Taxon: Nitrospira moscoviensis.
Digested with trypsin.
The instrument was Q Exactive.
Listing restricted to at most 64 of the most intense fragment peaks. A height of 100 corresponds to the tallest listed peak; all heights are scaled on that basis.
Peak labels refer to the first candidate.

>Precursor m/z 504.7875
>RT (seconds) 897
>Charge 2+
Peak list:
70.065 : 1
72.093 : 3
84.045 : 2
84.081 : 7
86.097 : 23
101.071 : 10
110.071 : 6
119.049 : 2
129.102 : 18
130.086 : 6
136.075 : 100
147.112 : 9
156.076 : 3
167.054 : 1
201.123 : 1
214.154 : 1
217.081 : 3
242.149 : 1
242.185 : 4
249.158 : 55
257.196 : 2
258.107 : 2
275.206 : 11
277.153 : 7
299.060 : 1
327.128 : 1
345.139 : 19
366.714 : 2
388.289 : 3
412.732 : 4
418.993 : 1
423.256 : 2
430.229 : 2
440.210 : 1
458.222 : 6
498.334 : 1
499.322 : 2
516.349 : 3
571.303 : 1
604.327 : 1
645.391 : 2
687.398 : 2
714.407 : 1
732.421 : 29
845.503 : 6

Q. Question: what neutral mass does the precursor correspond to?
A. Computed: 1007.560 Da. Method: (m/z − 1.00728) × 2.

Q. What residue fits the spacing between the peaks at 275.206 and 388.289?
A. Gap of 113.083 observed, consistent with residue mass 113.084 for leucine or isoleucine (L/I).

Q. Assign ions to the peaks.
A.
mz,ion
147.112,y1
275.206,y2
388.289,y3
516.349,y4
645.391,y5
732.421,y6
366.714,y6++
845.503,y7
423.256,y7++
277.153,b2
129.102,y1-H2O
130.086,y1-NH3
257.196,y2-H2O
498.334,y4-H2O
499.322,y4-NH3
714.407,y6-H2O
249.158,a2
201.123,internal-LS
214.154,internal-QI-CO
217.081,internal-SE
242.149,internal-QI
242.185,internal-IK
258.107,internal-EQ
327.128,internal-SEQ-H2O
345.139,internal-SEQ
458.222,internal-LSEQ
84.045,immonium E-H2O
84.081,immonium K-NH3
86.097,immonium L/I
101.071,immonium Q
136.075,immonium Y

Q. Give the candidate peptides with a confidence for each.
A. YLSEQIKK
Est. probability: 99%

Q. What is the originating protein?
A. Bacterioferritin (bfrA, A0A0K2G9N6), residues 149 to 156.

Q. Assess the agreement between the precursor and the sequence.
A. -4.7 ppm, based on a calculated m/z of 504.7898.

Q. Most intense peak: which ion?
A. The peak at m/z 136.075 is immonium Y: the immonium ion of tyrosine.